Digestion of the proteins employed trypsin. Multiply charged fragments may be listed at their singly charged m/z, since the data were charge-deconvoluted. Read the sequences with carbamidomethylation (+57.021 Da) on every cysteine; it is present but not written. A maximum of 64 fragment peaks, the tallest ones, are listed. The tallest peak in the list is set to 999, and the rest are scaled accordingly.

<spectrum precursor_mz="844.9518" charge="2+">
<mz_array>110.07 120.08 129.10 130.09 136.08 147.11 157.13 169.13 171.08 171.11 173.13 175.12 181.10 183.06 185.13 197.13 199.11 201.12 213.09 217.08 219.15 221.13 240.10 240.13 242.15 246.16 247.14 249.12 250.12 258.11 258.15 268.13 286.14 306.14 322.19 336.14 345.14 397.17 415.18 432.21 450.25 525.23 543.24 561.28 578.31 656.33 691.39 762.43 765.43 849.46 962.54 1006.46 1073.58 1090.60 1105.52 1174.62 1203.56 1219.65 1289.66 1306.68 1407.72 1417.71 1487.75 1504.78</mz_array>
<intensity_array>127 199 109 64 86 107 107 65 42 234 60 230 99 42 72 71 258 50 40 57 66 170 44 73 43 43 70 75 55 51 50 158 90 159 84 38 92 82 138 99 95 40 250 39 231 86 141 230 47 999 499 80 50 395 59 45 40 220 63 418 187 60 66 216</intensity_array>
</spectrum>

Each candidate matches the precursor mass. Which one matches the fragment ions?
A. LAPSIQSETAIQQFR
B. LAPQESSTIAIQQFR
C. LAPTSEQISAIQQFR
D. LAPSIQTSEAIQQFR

It's C: LAPTSEQISAIQQFR.

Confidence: 99%
What each peak is: y1 = 175.12, y2 = 322.19, y3 = 450.25, y4 = 578.31, y5 = 691.39, y6 = 762.43, y7 = 849.46, y8 = 962.54, y9 = 1090.60, y10 = 1219.65, y11 = 1306.68, y12 = 1407.72, y13 = 1504.78, b2 = 185.13, y4-NH3 = 561.28, y9-NH3 = 1073.58, y11-NH3 = 1289.66, y13-NH3 = 1487.75, a2 = 157.13, int(PT-CO) = 171.11, int(IS-CO) = 173.13, int(PT-H2O) = 181.10, int(PT) = 199.11, int(IS) = 201.12, int(SE) = 217.08, int(EQ-H2O) = 240.10, int(QI) = 242.15, int(EQ) = 258.11, int(PTS-H2O) = 268.13, int(PTS) = 286.14, int(SEQ) = 345.14, int(PTSE) = 415.18, int(PTSEQ) = 543.24, int(PTSEQI) = 656.33, immonium F = 120.08